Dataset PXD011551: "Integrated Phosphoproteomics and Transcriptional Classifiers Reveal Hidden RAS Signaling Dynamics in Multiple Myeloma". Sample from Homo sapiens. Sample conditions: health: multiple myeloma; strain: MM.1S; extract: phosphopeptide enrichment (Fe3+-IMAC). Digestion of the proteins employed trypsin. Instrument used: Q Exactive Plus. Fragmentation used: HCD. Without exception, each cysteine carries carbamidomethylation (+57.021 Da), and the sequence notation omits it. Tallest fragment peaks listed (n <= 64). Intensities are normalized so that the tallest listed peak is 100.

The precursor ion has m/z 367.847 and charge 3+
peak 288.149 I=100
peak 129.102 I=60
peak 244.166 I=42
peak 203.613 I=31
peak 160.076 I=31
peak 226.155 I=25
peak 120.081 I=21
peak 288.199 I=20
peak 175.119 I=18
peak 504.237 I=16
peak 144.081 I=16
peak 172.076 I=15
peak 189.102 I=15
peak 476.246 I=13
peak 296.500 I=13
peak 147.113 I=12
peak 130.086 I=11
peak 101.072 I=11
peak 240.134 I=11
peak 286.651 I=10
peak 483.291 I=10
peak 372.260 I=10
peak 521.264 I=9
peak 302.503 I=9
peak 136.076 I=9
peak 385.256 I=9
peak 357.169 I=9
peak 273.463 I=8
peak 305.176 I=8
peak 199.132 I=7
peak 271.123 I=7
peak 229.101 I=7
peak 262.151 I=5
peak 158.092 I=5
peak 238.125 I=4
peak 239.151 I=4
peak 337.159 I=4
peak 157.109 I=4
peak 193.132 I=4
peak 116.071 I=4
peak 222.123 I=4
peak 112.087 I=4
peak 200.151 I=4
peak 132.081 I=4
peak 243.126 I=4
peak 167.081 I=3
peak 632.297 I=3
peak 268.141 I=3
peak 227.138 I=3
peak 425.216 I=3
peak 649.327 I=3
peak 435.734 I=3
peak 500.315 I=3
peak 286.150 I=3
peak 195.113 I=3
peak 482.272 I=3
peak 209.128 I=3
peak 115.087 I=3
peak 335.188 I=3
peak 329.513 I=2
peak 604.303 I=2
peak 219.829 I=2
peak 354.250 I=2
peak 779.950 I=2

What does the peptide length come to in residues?
Peptide length = 8 residues.

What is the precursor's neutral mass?
It is 1100.519 Da, since (m/z − 1.00728) × 3 gives that value.

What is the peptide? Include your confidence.
RMS(+79.97)FQKPK (99%)

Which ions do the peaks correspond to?
101.072 = imm(Q) | 112.087 = imm(R-NH3) | 120.081 = imm(F) | 129.102 = y1-H2O | 130.086 = y1-NH3 | 147.113 = y1 | 226.155 = y2-H2O | 227.138 = y2-NH3 | 244.166 = y2 | 271.123 = b2-NH3 | 288.149 = b2 | 335.188 = p-H3PO4+++ | 354.250 = y3-H2O | 357.169 = b3-H3PO4 | 372.260 = y3 | 483.291 = y4-NH3 | 500.315 = y4 | 504.237 = b4-H3PO4 | 632.297 = b5-H3PO4